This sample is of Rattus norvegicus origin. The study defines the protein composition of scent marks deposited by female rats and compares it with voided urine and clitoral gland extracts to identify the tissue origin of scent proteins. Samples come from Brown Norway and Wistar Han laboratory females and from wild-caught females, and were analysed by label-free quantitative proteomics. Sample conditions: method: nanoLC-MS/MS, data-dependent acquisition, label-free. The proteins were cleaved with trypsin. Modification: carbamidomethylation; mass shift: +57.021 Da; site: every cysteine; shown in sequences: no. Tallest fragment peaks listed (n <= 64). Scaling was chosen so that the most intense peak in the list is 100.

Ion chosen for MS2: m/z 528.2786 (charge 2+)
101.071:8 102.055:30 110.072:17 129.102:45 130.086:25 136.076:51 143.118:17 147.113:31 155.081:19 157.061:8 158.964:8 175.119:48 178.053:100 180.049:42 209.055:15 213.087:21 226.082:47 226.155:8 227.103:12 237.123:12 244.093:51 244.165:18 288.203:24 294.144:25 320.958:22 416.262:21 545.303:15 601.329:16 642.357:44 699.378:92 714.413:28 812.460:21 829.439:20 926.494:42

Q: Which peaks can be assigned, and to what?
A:
175.119 y(1) +R
416.262 y(3) +LQ
545.303 y(4) +E
642.357 y(5) +P
699.378 y(6) +G
812.460 y(7) +I
244.093 b(2) +EN
226.082 b(2)-H2O
102.055 a(1)
155.081 int. GP
227.103 int. PE
101.071 Imm-Q

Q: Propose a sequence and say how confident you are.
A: ENIGPELQR
Assignment confidence: 99%

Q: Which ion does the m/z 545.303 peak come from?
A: m/z 545.303 = y(4); the last 4 residues (ELQR), charge 1+.

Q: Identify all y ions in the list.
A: y1, y3, y4, y5, y6 and y7.

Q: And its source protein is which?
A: Xaa-Pro aminopeptidase 2 (Xpnpep2, Q99MA2), residues 623 to 631.